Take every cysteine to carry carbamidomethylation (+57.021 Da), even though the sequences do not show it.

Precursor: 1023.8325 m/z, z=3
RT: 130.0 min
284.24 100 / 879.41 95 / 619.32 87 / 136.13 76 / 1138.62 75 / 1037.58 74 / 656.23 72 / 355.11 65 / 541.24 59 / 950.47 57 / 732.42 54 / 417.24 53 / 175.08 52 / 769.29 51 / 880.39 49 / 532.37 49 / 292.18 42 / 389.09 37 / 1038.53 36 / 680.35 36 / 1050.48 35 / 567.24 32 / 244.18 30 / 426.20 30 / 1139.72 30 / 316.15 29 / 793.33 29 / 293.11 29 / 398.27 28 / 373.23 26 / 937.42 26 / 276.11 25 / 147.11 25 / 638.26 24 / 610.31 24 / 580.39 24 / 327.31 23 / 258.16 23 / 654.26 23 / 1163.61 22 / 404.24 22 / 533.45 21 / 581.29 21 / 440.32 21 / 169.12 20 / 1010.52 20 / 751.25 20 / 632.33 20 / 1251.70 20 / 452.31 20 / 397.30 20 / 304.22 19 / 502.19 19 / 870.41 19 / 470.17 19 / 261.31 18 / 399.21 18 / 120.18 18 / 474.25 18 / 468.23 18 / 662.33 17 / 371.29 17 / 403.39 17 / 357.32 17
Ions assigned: 175.08 y1 +R, 304.22 y2 +E, 417.24 y3 +L, 532.37 y4 +D, 619.32 y5 +S, 732.42 y6 +I, 879.41 y7 +F, 440.32 y7++, 950.47 y8 +A, 1037.58 y9 +S, 1138.62 y10 +T, 1251.70 y11 +L, 1010.52 y19++, 292.18 b2 +YQ, 452.31 b3 +C, 567.24 b4 +D, 680.35 b5 +L, 793.33 b6 +I, 937.42 b8 +SG, 1050.48 b9 +L, 1163.61 b10 +L, 662.33 b5-H2O, 120.18 imm. F, 136.13 imm. Y, 533.45 y4 M+1, 1038.53 y9 M+1, 1139.72 y10 M+1
Best match: YQCDLISGLLPADAADDLTSAFISDLER
Confidence: 0.99
Elemental formula: C133H209N33O48S
Error: +3.5 ppm
Cleavages seen: 19 of 27
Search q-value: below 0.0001
Order not fixed by the main ion series: Y1-Q2, S7-G8, P11-D17

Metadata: Sample origin: Salmonella phage SPN3US. Recorded for this sample: material: cells; medium: M9CA medium with glucose. The peptides result from digestion with trypsin. What were the spectra measured on? Orbitrap Fusion Lumos. Fragment masses are of low resolution, good to about 0.5 m/z.